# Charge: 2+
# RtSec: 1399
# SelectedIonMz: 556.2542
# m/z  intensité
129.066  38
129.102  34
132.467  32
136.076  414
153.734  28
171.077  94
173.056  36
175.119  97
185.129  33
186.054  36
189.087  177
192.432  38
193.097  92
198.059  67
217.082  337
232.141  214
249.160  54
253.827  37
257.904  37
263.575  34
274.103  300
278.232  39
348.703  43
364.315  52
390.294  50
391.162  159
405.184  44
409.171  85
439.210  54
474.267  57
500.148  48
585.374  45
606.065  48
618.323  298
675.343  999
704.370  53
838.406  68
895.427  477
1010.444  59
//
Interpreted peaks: {"175.12": "y1 +R", "232.14": "y2 +G", "474.27": "y4 +IE", "618.32": "y6 +GS", "675.34": "y7 +G", "838.41": "y8 +Y", "895.43": "y9 +G", "217.08": "b2 +TD", "274.10": "b3 +G", "439.21": "y9-H2O++", "189.09": "a2", "173.06": "int. DG", "136.08": "Y immonium"}
Peptide call: TDGYGGSIEGR
Confidence: 99%
Competing matches: none found
Modified residues: none
Mass error: -0.3 ppm
Bonds covered: 7 of 10
Species: Candidatus Thiodictyon
Measured neutral mass: 1110.494 Da
Residues whose order the peaks leave open: T1-D2, G6-S7, I8-E9

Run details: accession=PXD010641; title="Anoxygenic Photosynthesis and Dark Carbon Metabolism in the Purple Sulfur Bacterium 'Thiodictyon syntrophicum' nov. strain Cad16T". Sample: Candidatus Thiodictyon syntrophicum str. Cad16. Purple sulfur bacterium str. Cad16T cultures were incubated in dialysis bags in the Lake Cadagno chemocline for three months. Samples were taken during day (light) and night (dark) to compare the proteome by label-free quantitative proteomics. The sample: strain: Cad16T; genome: GCA_002813775.1; material: cells from in situ dialysis bag culture; medium: autotrophic Pfennig's medium II; setting: Lake Cadagno chemocline, in situ. Enzyme: trypsin. Fragmentation: HCD; instrument: Q Exactive.